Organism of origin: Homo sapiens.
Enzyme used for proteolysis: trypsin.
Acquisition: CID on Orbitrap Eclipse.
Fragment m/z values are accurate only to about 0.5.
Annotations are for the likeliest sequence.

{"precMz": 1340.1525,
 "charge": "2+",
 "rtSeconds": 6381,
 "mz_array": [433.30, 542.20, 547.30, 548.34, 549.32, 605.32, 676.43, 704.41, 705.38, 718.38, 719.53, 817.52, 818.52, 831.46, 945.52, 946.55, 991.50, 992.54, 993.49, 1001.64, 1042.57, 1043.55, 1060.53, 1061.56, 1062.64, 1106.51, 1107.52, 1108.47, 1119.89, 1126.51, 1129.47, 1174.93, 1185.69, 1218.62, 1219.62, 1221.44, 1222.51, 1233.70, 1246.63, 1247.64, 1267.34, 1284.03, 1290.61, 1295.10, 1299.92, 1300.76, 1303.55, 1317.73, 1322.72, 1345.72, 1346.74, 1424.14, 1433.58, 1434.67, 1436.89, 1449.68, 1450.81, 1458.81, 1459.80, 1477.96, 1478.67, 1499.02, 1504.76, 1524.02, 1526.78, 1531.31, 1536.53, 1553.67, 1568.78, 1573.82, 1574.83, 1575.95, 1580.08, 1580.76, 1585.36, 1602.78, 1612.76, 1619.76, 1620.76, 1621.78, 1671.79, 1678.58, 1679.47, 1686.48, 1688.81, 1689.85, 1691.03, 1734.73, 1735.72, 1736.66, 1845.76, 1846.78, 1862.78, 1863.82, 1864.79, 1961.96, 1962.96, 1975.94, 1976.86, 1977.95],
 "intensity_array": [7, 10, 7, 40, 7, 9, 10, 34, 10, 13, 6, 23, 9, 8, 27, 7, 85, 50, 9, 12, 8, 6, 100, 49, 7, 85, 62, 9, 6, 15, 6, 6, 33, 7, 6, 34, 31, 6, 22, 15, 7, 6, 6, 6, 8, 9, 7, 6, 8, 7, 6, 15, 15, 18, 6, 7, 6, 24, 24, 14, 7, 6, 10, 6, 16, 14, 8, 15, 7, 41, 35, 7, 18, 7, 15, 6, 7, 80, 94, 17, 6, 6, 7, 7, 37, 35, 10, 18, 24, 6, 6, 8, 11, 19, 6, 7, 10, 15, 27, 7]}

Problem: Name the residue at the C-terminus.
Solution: R (arginine).

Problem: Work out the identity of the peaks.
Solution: y3 +WWR = 547.30, y5 +GN = 718.38, y6 +I = 831.46, y7 +C[Carbamidomethyl] = 991.50, y8 +D = 1106.51, y9 +D = 1221.44, y11 +VI = 1433.58, y12 +W = 1619.76, y13 +D = 1734.73, y14 +Q = 1862.78, y15 +L = 1975.94, b1 +[TMTpro]-Q = 433.30, b2 +D = 548.34, b3 +G = 605.32, b4 +V = 704.41, b5 +L = 817.52, b6 +Q = 945.52, b7 +D = 1060.53, b8 +W = 1246.63, b9 +V = 1345.72, b10 +I = 1458.81, b11 +D = 1573.82, b12 +D = 1688.81, b14 +C[Carbamidomethyl]I = 1961.96, y12-NH3 = 1602.78, y14-NH3 = 1845.76, b7-H2O = 1042.57, b12-NH3 = 1671.79, a4 = 676.43, a8 = 1218.62, b2 isotope = 549.32, b4 isotope = 705.38, y5 isotope = 719.53, b5 isotope = 818.52, b6 isotope = 946.55, y7 isotope = 992.54, b7 isotope = 1061.56, y8 isotope = 1107.52, y9 isotope = 1222.51, b8 isotope = 1247.64, b9 isotope = 1346.74, b10 isotope = 1459.80, b11 isotope = 1574.83, y12 isotope = 1620.76, b12 isotope = 1689.85, y13 isotope = 1735.72, y14-NH3 isotope = 1846.78

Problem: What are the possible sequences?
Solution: [TMTpro]-QDGVLQDWVIDDC[Carbamidomethyl]IGNWWR
Est. probability: 0.99
Alternative assignments: n/a

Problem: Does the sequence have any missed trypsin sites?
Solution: Zero missed sites.

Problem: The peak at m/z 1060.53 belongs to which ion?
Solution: Ion b7 is the peak at m/z 1060.53: the first 7 residues (QDGVLQD), charge 1+.

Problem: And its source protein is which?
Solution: Cleavage and polyadenylation specificity factor subunit 5 (NUDT21, O43809), residues 132 to 150.